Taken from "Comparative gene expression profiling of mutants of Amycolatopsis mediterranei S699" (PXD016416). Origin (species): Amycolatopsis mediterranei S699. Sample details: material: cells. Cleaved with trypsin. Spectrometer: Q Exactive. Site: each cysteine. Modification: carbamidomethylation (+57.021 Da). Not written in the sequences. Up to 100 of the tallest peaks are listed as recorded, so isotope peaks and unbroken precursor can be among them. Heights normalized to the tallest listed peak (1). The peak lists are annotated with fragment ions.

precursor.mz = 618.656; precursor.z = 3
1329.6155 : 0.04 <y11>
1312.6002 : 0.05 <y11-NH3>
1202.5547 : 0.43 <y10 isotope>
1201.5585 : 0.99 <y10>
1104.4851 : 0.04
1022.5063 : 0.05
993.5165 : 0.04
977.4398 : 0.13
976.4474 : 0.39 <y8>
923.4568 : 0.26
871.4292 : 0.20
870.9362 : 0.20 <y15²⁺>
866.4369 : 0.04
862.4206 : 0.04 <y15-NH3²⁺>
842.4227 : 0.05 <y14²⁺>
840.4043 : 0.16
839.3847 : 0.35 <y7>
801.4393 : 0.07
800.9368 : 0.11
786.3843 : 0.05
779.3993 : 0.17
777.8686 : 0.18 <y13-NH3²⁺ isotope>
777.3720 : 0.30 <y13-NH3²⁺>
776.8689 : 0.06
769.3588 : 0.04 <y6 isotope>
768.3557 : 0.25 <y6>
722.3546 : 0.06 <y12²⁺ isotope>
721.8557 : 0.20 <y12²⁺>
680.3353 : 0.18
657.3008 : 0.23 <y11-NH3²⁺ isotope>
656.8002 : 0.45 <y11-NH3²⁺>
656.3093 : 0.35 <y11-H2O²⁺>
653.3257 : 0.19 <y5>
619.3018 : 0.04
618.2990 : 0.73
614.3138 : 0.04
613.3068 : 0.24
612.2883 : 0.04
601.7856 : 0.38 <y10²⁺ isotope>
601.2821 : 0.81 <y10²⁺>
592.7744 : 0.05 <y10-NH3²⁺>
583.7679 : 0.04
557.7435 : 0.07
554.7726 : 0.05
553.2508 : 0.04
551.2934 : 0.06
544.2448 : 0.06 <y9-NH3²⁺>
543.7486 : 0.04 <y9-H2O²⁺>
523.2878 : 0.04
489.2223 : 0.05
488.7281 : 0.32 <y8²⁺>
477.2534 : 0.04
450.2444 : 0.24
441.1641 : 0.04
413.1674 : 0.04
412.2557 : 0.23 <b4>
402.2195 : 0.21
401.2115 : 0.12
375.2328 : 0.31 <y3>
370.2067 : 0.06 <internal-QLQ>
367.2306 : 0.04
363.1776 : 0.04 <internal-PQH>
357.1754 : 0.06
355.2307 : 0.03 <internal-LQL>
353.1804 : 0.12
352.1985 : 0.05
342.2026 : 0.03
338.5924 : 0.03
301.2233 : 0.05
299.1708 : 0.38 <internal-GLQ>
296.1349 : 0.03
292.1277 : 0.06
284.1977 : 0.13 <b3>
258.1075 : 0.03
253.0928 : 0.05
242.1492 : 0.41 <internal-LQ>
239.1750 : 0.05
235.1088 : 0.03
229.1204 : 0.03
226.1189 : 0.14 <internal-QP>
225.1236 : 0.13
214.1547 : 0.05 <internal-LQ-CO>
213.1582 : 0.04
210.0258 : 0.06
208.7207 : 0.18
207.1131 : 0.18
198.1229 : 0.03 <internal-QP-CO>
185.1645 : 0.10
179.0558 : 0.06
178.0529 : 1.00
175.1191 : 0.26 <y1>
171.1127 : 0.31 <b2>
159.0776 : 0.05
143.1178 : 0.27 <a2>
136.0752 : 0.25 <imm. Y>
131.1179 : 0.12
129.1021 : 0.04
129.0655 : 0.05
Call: IGLQLQPQHADYDSIR - very high
Elemental formula: C81H128N24O26
Monoisotopic mass: 1852.9432 Da
Intensity explained: 59%
Bonds covered: 12 of 15
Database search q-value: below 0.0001